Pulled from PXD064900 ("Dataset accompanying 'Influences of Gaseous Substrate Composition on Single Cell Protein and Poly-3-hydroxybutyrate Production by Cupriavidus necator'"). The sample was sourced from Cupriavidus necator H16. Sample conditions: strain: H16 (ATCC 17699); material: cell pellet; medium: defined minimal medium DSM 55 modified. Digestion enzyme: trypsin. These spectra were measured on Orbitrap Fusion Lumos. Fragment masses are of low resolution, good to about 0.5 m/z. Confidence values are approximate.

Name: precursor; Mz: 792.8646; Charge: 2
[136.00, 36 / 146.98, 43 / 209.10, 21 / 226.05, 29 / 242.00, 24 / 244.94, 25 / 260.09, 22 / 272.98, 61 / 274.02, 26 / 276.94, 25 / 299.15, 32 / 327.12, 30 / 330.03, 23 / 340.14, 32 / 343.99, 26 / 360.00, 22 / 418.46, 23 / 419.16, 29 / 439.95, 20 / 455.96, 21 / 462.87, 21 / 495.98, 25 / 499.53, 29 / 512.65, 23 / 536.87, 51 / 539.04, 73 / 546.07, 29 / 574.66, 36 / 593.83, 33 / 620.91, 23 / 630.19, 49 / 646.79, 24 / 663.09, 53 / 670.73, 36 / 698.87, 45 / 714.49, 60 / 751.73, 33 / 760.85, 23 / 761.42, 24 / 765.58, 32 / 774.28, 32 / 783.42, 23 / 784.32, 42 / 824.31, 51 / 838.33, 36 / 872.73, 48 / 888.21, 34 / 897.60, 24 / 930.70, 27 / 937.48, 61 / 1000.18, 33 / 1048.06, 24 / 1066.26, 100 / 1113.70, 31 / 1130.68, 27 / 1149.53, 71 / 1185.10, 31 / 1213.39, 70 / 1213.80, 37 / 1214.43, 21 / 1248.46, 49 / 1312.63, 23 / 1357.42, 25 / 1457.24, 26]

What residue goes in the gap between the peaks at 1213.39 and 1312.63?
Observed 99.24, residue mass 99.07, matched to valine (V).

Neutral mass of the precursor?
M = (m/z − 1.00728) × 2 = 1583.715 Da.

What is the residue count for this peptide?
It contains 14 residues.

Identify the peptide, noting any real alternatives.
TGNVM[Oxidation]ELEFENGTK (99%)

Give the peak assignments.
- y1, 146.98
- y4, 419.16
- y7, 824.31
- y8, 937.48
- y9, 1066.26
- y10, 1213.39
- y11, 1312.63
- b3, 272.98
- b6-H2O, 630.19
- a3, 244.94
- a4, 343.99

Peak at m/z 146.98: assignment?
m/z 146.98, ion y1, the last residue (K), charge 1+.

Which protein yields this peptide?
Iron-sulfur cluster assembly protein CyaY (cyaY, Q0K661), residues 40 to 53.

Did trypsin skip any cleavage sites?
None present.

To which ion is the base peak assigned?
At m/z 1066.26: y9, corresponding to the last 9 residues (ELEFENGTK), charge 1+.